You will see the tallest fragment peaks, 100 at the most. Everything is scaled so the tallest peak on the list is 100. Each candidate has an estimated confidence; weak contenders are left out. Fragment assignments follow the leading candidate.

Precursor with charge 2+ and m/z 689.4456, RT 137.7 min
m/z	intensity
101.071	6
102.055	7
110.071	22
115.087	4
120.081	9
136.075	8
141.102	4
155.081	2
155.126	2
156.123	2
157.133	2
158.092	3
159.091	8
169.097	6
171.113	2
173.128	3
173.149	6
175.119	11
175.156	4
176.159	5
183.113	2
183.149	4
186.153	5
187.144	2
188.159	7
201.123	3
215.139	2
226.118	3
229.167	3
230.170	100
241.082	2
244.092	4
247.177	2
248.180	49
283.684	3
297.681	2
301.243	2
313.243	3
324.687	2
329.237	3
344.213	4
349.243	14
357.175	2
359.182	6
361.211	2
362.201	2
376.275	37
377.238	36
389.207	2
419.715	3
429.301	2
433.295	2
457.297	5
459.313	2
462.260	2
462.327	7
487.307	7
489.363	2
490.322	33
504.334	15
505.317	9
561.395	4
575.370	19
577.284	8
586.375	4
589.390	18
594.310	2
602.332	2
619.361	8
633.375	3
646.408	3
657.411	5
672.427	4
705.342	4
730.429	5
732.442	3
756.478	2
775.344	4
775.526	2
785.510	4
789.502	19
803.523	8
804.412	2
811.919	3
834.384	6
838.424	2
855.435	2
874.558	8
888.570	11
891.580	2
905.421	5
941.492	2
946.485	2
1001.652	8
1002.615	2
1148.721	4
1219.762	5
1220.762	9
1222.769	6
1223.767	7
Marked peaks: 230.170 = tag ion, 376.275 = y1, 377.238 = b1, 490.322 = b2, 575.370 = y3, 789.502 = y5, 589.390 = b3, 504.334 = y2, 349.243 = a1, 888.570 = y6, 120.081 = F immonium, 1001.652 = y7, 803.523 = b5, 874.558 = b6, 487.307 = y2-17, 462.327 = a2, 101.071 = Q immonium, 785.510 = b5-18, 561.395 = a3, 672.427 = b4-18, 1002.615 = b7, 775.526 = a5
Candidate peptides:
- (+229.16)-FLVTLAQK(+229.16) 0.99
Modified residues: a TMT 6/10/11-plex tag on the N-terminus and a TMT 6/10/11-plex tag on K8
Monoisotopic mass: 1376.8797 Da
Precursor mass error: -2.2 ppm
Precursor neutral mass: 1376.877 Da
Order not fixed by the main ion series: T4-L5

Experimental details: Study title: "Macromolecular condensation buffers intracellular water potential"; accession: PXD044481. The analysed material came from Mus musculus. Conditions of this sample: material: primary lung fibroblasts; tmt channels: control, hypoosmotic, hyperosmotic, low temperature, high temperature (duplicates) mixed in one run. Proteolytic enzyme: trypsin. The fragmentation method was HCD, and the measurements were made on Q Exactive.